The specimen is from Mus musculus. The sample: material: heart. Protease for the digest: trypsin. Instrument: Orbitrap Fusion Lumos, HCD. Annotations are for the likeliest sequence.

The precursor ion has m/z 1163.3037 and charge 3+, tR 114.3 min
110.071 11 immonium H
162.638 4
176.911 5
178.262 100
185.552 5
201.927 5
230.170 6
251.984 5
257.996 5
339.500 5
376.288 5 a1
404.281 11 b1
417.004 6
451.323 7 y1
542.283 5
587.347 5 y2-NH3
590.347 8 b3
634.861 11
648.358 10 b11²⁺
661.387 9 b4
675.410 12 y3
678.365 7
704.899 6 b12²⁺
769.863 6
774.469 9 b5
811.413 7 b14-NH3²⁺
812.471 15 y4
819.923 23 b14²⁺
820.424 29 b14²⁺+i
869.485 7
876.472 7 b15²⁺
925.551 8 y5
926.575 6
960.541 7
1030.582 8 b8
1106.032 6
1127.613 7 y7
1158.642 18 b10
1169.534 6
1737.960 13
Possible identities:
1. [TMTpro]-VADALANAAGHLDDLPGALSALSDLHAH[Oxidation]K[TMTpro] (moderate)